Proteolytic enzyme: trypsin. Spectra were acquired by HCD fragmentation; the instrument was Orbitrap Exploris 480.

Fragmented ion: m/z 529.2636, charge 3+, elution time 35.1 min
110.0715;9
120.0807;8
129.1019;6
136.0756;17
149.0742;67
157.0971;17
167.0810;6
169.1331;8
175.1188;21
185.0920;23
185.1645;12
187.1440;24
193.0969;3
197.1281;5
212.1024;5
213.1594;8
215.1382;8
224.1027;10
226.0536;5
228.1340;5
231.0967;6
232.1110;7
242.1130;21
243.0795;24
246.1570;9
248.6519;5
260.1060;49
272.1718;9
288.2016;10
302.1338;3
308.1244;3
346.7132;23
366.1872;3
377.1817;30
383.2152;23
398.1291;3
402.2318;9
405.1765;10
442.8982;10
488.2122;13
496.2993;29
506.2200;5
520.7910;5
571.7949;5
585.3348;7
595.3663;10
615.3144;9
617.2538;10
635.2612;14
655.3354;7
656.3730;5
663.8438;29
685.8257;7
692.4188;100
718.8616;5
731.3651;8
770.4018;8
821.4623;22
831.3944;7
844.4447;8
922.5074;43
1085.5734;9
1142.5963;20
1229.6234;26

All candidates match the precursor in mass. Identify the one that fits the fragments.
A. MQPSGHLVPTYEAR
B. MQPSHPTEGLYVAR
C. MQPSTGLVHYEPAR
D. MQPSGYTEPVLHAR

Choose D, MQPSGYTEPVLHAR.

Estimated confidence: 99%
Peak labels: 110.07 imm(H); 136.08 imm(Y); 157.10 int PS-CO; 167.08 int PS-H2O; 169.13 int PV-CO; 175.12 y_1; 185.09 int PS; 185.16 int VL-CO; 197.13 int PV; 213.16 int VL; 224.10 int PSG-H2O; 231.10 int TE; 232.11 a_2; 242.11 int PSG; 243.08 b_2-NH3; 246.16 y_2; 248.65 y_4++; 260.11 b_2; 308.12 int SGY; 346.71 y_6++; 366.19 y_3-NH3; 383.22 y_3; 402.23 y_7-H2O++; 405.18 int PSGY; 442.90 y_12+++; 496.30 y_4; 506.22 int PSGYT; 571.79 y_10++; 595.37 y_5; 615.31 y_11++; 655.34 y_12-NH3++; 663.84 y_12++; 692.42 y_6; 718.86 y_13-H2O++; 821.46 y_7; 922.51 y_8; 1085.57 y_9; 1142.60 y_10; 1229.62 y_11